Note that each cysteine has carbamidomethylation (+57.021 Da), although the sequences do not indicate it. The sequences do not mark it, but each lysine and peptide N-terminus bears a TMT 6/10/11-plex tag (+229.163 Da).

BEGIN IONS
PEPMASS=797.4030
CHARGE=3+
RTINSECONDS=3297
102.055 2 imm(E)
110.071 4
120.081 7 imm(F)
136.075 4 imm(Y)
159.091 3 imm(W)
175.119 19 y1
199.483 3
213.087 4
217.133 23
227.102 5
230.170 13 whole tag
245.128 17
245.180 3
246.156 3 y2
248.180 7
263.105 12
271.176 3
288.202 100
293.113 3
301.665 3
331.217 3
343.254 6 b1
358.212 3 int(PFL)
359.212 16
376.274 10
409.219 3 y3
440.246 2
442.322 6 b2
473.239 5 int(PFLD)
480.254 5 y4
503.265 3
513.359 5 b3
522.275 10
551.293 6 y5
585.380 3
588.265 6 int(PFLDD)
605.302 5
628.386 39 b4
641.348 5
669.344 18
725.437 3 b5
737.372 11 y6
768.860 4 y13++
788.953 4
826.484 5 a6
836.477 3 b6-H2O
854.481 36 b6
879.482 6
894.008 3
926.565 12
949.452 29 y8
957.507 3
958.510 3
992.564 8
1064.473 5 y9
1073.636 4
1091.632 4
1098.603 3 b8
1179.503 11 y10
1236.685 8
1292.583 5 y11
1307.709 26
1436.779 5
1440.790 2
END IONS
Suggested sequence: IVADPEPFLDDPDWAAYAR
Match probability: 99%
Error: +3.3 ppm
Matched intensity: 42%
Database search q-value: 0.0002
Observed mass: 2389.187 Da
Residues the ladder does not order: P7-F8, P12-D13

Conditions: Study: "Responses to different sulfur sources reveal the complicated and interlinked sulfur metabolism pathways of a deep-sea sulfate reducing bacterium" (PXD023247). Sample origin: Oceanidesulfovibrio marinus. Sample details: run type: fraction series; strain: CS1; material: cells. The peptides come from proteins digested with trypsin. The spectra come from Q Exactive Plus, and fragmentation was by HCD.